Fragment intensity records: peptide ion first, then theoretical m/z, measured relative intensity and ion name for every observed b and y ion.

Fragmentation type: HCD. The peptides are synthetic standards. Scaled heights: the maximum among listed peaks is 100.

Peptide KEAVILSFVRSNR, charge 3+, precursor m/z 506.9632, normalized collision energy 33
175.119;17 y1
258.145;4 b2
289.162;2 y2
329.182;2 b3
371.229;1 b7 2+
376.194;2 y3
428.250;2 b4
433.236;3 y7 2+
489.778;13 y8 2+
541.334;1 b5
546.320;28 y9 2+
595.854;25 y10 2+
631.363;100 y5
695.894;96 y12 2+
865.464;1 y7

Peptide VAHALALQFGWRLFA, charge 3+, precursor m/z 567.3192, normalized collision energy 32
171.113;4 b2
237.123;5 y2
308.172;17 b3
379.209;15 b4
402.740;8 b8 2+
448.742;4 y7 2+
492.293;28 b5
506.309;16 y4
563.330;95 b6
675.875;17 b12 2+
676.414;51 b7
692.388;34 y5
732.417;6 b13 2+
749.409;100 y6
804.473;25 b8
896.478;92 y7
1024.536;7 y8

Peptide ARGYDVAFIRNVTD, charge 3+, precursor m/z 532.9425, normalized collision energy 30
134.045;46 y1
235.092;49 y2
331.666;7 b6 2+
367.185;8 b7 2+
432.732;6 y7 2+
563.257;97 b5
575.312;21 b10 2+
604.305;31 y5
632.333;100 b11 2+
662.326;94 b6
681.867;86 b12 2+
717.389;47 y6
732.391;66 b13 2+
733.363;76 b7
864.457;62 y7
880.431;18 b8
935.495;22 y8

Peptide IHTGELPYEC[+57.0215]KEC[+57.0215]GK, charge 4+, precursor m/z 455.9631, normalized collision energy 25
204.134;1 y2
251.150;6 b2
269.635;2 b5 2+
326.177;2 b6 2+
352.198;1 b3
364.165;2 y3
390.835;48 y9 3+
391.170;25 y6 2+
409.219;1 b4
455.691;4 y7 2+
493.208;2 y4
537.223;21 y8 2+
538.262;42 b5
585.750;100 y9 2+
621.302;2 y5
642.292;2 y10 2+
651.346;11 b6
781.333;4 y6
910.376;6 y7
1073.439;2 y8

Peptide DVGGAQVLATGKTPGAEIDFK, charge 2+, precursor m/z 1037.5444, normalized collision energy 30
147.113;5 y1
294.181;65 y2
329.146;10 b4
400.183;25 b5
409.208;25 y3
522.292;20 y4
528.241;35 b6
627.310;55 b7
651.335;10 y5
712.381;10 b16 2+
722.372;10 y6
724.393;10 y14 2+
740.394;30 b8
773.927;10 y15 2+
779.393;5 y7
811.431;20 b9
837.957;15 y16 2+
873.475;10 y17 2+
876.446;100 y8
901.986;10 y18 2+
912.479;10 b10
930.497;35 y19 2+
977.494;40 y9
980.031;15 y20 2+
1105.589;15 y10
1162.610;55 y11
1198.643;40 b13
1263.658;55 y12
1334.695;65 y13
1447.779;70 y14
1546.848;20 y15
1552.797;5 b17
1665.881;5 b18
1780.908;20 b19

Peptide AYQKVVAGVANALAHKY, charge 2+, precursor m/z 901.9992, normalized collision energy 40
182.081;3 y1
235.108;78 b2
310.176;78 y2
363.166;78 b3
447.235;96 y3
491.261;14 b4
518.272;39 y4
590.330;100 b5
631.356;19 y5
689.398;20 b6
702.393;11 y6
760.435;9 b7
816.436;11 y7
817.457;6 b8
887.473;13 y8
916.525;4 b9
987.562;7 b10
1043.563;24 y10
1114.600;22 y11
1172.642;3 b12
1213.669;25 y12
1312.737;15 y13
1440.832;4 y14

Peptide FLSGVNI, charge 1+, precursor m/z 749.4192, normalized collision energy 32
132.102;7 y1
246.145;100 y2
261.160;71 b2
348.192;33 b3
402.235;21 y4
405.213;55 b4
489.267;17 y5
504.282;30 b5

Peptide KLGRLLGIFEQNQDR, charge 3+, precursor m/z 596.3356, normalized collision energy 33
175.119;100 y1
242.186;11 b2
290.146;9 y2
330.657;2 y5 2+
369.753;6 b7 2+
418.204;11 y3
426.295;13 b8 2+
468.712;4 y7 2+
499.829;11 b9 2+
532.247;36 y4
660.306;43 y5
681.477;4 b6
738.498;17 b7
744.900;6 y12 2+
773.410;36 y13 2+
789.349;36 y6
829.952;55 y14 2+
851.583;17 b8
936.417;23 y7
998.651;4 b9
1106.522;4 y9
1127.693;6 b10

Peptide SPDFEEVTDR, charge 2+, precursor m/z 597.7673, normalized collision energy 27
175.119;19 y1
185.092;35 b2
290.146;5 y2
300.119;50 b3
391.194;28 y3
447.187;17 b4
490.262;27 y4
505.725;4 y8 2+
554.251;100 y9 2+
576.230;15 b5
619.305;54 y5
705.273;8 b6
748.347;75 y6
804.341;4 b7
895.416;62 y7
1010.443;72 y8
1020.416;3 b9
1107.495;2 y9

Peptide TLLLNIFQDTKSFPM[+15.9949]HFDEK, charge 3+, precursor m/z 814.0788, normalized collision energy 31
147.113;3 y1
215.139;100 b2
276.155;13 y2
328.223;46 b3
391.182;9 y3
441.307;5 b4
460.203;5 y7 2+
538.251;10 y4
555.350;3 b5
668.434;4 b6
675.310;10 y5
691.824;6 y11 2+
749.338;7 y12 2+
813.367;5 y13 2+
822.345;1 y6
886.901;31 y14 2+
919.398;31 y7
943.443;13 y15 2+
1000.465;32 y16 2+
1025.527;16 b17 2+
1057.007;26 y17 2+
1066.466;5 y8
1083.040;3 b18 2+
1113.549;25 y18 2+
1153.498;11 y9
1281.593;3 y10
1382.641;5 y11
1497.668;3 y12

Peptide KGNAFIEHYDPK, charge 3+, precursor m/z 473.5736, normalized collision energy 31
147.113;23 y1
186.124;2 b2
244.166;100 y2
371.204;3 b4
449.233;18 b8 2+
518.272;7 b5
522.256;3 y4
530.764;3 b9 2+
588.278;49 b10 2+
631.356;5 b6
760.399;19 b7
788.357;2 y6
897.458;6 b8

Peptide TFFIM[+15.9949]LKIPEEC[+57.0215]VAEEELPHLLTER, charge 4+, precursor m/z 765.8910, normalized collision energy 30
175.119;14 y1
249.123;68 b2
304.162;4 y2
384.722;10 y6 2+
396.192;28 b3
405.209;14 y3
433.248;41 y7 2+
489.790;9 y8 2+
509.276;4 b4
518.293;18 y4
554.311;8 y9 2+
565.951;1 y14 3+
618.833;13 y10 2+
631.377;15 y5
656.311;5 b5
683.360;23 b11 2+
684.330;37 y17 3+
718.873;50 y12 2+
722.025;4 y18 3+
764.723;5 y19 3+
768.407;22 y13 2+
769.395;10 b6
802.418;4 y20 3+
848.428;13 b14 2+
851.429;18 y21 3+
865.489;100 y7
889.124;8 y22 3+
897.490;5 b7
912.943;8 y15 2+
938.147;10 y23 3+
977.465;4 y16 2+
978.573;13 y8
1010.574;17 b8
1025.991;35 y17 2+
1082.533;8 y18 2+
1107.616;9 y9
1146.581;4 y19 2+
1147.060;4 b19 2+
1236.670;10 b10
1365.712;8 b11
1436.738;12 y12
1535.806;1 y13

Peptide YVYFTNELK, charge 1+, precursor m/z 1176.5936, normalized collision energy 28
147.113;3 y1
260.197;10 y2
263.139;28 b2
389.239;12 y3
426.202;51 b3
503.282;65 y4
573.271;15 b4
604.330;86 y5
674.318;15 b5
751.398;64 y6
788.361;11 b6
914.462;100 y7
917.404;70 b7
1030.488;20 b8